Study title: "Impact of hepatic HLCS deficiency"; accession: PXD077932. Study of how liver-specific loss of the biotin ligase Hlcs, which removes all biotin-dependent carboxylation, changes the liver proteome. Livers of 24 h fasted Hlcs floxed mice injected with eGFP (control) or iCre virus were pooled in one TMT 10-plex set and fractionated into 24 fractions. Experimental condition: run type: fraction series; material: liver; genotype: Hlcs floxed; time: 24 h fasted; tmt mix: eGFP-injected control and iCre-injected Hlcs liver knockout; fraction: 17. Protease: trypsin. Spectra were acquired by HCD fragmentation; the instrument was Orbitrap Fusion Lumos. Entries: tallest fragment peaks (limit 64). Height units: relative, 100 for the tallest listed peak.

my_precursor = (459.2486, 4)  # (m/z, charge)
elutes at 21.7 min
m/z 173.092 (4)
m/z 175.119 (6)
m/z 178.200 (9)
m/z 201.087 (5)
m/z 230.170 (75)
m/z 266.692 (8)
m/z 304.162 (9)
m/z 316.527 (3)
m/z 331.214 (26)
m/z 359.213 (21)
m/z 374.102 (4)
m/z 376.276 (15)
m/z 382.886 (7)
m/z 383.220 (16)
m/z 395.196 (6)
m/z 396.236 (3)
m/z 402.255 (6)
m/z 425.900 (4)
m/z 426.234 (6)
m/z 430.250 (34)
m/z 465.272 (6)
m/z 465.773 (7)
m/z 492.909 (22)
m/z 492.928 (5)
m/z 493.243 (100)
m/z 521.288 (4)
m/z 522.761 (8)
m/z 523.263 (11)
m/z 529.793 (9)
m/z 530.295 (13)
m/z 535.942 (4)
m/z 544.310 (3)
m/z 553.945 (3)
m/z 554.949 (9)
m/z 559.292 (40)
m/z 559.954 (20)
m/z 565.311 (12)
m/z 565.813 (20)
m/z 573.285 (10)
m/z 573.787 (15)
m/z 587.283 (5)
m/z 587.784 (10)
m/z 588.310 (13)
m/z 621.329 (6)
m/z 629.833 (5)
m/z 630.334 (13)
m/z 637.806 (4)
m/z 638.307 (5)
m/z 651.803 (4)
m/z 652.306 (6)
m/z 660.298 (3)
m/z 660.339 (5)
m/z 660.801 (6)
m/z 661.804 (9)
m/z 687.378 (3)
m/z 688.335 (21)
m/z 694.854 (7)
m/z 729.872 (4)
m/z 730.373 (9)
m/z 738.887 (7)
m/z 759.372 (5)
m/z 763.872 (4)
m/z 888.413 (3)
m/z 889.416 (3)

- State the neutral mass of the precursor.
  1832.965 Da, i.e. (m/z − 1.00728) × 4.

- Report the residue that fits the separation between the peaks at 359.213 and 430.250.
  The difference is 71.037, which corresponds to alanine (A), residue mass 71.037.

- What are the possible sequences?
  - [+229.1629]-EAEEAEREERK[+229.1629] - 0.99

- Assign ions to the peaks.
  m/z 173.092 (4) n/a
m/z 175.119 (6) n/a
m/z 178.200 (9) n/a
m/z 201.087 (5) n/a
m/z 230.170 (75) whole tag
m/z 266.692 (8) y2++
m/z 304.162 (9) n/a
m/z 316.527 (3) n/a
m/z 331.214 (26) y3++
m/z 359.213 (21) b1+
m/z 374.102 (4) n/a
m/z 376.276 (15) y1+
m/z 382.886 (7) y7+++
m/z 383.220 (16) n/a
m/z 395.196 (6) n/a
m/z 396.236 (3) n/a
m/z 402.255 (6) a2+
m/z 425.900 (4) y8+++
m/z 426.234 (6) n/a
m/z 430.250 (34) b2+
m/z 465.272 (6) y5-NH3++
m/z 465.773 (7) y5-NH3++ isotope
m/z 492.909 (22) n/a
m/z 492.928 (5) n/a
m/z 493.243 (100) n/a
m/z 521.288 (4) n/a
m/z 522.761 (8) b7++
m/z 523.263 (11) n/a
m/z 529.793 (9) y6-NH3++
m/z 530.295 (13) n/a
m/z 535.942 (4) n/a
m/z 544.310 (3) n/a
m/z 553.945 (3) n/a
m/z 554.949 (9) n/a
m/z 559.292 (40) b3+
m/z 559.954 (20) n/a
m/z 565.311 (12) y7-NH3++
m/z 565.813 (20) n/a
m/z 573.285 (10) n/a
m/z 573.787 (15) n/a
m/z 587.283 (5) b8++
m/z 587.784 (10) n/a
m/z 588.310 (13) n/a
m/z 621.329 (6) n/a
m/z 629.833 (5) y8-NH3++
m/z 630.334 (13) n/a
m/z 637.806 (4) n/a
m/z 638.307 (5) n/a
m/z 651.803 (4) b9++
m/z 652.306 (6) n/a
m/z 660.298 (3) n/a
m/z 660.339 (5) a4+
m/z 660.801 (6) n/a
m/z 661.804 (9) n/a
m/z 687.378 (3) n/a
m/z 688.335 (21) b4+
m/z 694.854 (7) n/a
m/z 729.872 (4) y10-NH3++
m/z 730.373 (9) n/a
m/z 738.887 (7) n/a
m/z 759.372 (5) b5+
m/z 763.872 (4) n/a
m/z 888.413 (3) b6+
m/z 889.416 (3) b6+ isotope

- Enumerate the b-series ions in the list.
  b1, b2, b3, b4, b5, b6, b7, b8 and b9.

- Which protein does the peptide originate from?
  DDRGK domain-containing protein 1 (Ddrgk1, Q80WW9), residues 137 to 147.